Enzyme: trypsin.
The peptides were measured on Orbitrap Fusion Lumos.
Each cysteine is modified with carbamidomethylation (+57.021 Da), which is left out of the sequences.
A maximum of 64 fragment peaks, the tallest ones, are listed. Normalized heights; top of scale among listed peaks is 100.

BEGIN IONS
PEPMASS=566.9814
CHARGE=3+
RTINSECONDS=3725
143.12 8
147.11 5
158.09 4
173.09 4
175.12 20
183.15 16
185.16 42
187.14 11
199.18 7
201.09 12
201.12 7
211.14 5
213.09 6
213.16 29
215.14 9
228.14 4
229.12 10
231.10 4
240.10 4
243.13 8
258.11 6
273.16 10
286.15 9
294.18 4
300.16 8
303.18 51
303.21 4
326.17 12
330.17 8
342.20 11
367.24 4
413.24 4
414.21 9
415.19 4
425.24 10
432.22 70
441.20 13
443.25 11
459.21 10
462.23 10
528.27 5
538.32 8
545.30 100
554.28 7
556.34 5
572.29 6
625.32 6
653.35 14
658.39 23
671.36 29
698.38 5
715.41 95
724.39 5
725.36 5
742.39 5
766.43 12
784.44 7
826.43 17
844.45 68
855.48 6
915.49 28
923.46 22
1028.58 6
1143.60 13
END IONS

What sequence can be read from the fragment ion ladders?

Precursor (3+) at m/z 566.9814: neutral mass 1697.922 Da.

y fragments, read from the C-terminus, starting with one water and one proton (19.018):
y1 175.12: +156.10 = R
y2 303.18: +128.06 = Q
y3 432.22: +129.04 = E
y4 545.30: +113.08 = L/I
y5 658.39: +113.09 = L/I
y6 715.41: +57.02 = G
y7 844.45: +129.04 = E
y8 915.49: +71.04 = A
y9 1028.58: +113.09 = L/I
y10 1143.60: +115.02 = a gap consistent with D
Gap from the last y ion to MH+: 555.33 = unidentified residues

b series, N-terminal end first, starting from the mass of a proton (1.007):
b2 213.16: +212.15 = possibly L/I + V
b3 342.20: +129.04 = E
b4 443.25: +101.05 = T
b5 556.34: +113.09 = L/I
b6 671.36: +115.02 = a gap consistent with D
b7 784.44: +113.08 = L/I
b8 855.48: +71.04 = A

Together the steps give [212.15 Da]ETL[115.02 Da]LAEGLLEQR, with each open stretch written as its mass. L = Leu or Ile.

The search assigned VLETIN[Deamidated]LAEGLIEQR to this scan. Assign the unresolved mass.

VL accounts for the 212.15 gap (calc. 212.152).
N[Deamidated] accounts for the 115.02 gap (calc. 115.027).
Peptide mass: 1697.920 Da (calculated).

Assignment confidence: high, 99%
Assigned peaks: 158.09 = y1-NH3+; 173.09 = int(AE-CO); 175.12 = y1+; 185.16 = a2+; 187.14 = int(TI-CO); 201.09 = int(AE); 201.12 = int(IN[Deamidated]-CO); 213.09 = int(ET-H2O); 213.16 = b2+; 215.14 = int(TI); 229.12 = int(IN[Deamidated]); 231.10 = int(ET); 240.10 = int(EQ-H2O); 243.13 = int(LE); 258.11 = int(EQ); 273.16 = y4++; 286.15 = y2-NH3+; 300.16 = int(N[Deamidated]LA); 303.18 = y2+; 330.17 = int(TIN[Deamidated]); 342.20 = b3+; 413.24 = int(IN[Deamidated]LA); 414.21 = y3-H2O+; 415.19 = y3-NH3+; 425.24 = b4-H2O+; 432.22 = y3+; 443.25 = b4+; 459.21 = int(ETIN[Deamidated]); 528.27 = y4-NH3+; 538.32 = b5-H2O+; 545.30 = y4+; 556.34 = b5+; 653.35 = b6-H2O+; 658.39 = y5+; 671.36 = b6+; 698.38 = y6-NH3+; 715.41 = y6+; 766.43 = b7-H2O+; 784.44 = b7+; 844.45 = y7+; 855.48 = b8+; 915.49 = y8+; 1028.58 = y9+; 1143.60 = y10+